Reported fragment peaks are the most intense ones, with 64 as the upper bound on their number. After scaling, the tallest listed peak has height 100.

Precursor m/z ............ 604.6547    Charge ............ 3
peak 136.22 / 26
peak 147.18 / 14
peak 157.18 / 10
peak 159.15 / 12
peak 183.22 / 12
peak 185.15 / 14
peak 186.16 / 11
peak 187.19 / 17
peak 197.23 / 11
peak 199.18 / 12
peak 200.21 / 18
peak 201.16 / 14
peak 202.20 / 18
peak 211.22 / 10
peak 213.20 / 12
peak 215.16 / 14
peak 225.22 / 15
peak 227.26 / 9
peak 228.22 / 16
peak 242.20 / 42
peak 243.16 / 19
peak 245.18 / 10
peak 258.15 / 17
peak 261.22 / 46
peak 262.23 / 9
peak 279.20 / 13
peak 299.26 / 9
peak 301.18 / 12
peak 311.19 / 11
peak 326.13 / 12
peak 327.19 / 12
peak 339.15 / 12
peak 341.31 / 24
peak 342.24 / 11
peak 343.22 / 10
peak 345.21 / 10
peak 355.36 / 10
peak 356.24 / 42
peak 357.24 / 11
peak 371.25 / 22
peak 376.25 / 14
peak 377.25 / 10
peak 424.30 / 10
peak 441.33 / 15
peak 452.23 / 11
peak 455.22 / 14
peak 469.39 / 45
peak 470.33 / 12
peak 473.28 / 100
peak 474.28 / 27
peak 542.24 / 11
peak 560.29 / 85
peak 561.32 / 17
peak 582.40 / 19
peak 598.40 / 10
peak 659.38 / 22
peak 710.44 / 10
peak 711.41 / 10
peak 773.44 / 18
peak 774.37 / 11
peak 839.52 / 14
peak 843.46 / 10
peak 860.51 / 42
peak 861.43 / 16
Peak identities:
  147.18 y1
  261.22 y3
  376.25 y4
  473.28 y5
  560.29 y6
  659.38 y7
  773.44 y8
  860.51 y9
  242.20 b2
  356.24 b3
  469.39 b4
  582.40 b5
  710.44 b6
  839.52 b7
  187.19 y2-NH3
  225.22 b2-NH3
  441.33 a4
  357.24 b3 iso1
  470.33 b4 iso1
  474.28 y5 iso1
  561.32 y6 iso1
  774.37 y8 iso1
  861.43 y9 iso1
Candidate: LQNLLQEISNVSPDGGK, probability 99%
PTMs: none
Elemental formula: C77H130N22O28
Theoretical neutral mass: 1810.9425 Da
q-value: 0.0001
Protein: RNA helicase (LOC102655407, A0A7M7MQH4)
Residues: 347-363
Protein's organism: Apis mellifera
Measured neutral mass: 1810.942 Da
Residues the ladder does not order: L1-Q2

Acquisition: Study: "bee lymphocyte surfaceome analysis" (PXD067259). The sample was obtained from Apis mellifera. Experimental condition: material: hemocytes; extract: cell-surface tryptic shaving peptides. Digested with trypsin. Run on Orbitrap Exploris 240, fragmented with HCD. Fragment masses are of low resolution, good to about 0.5 m/z.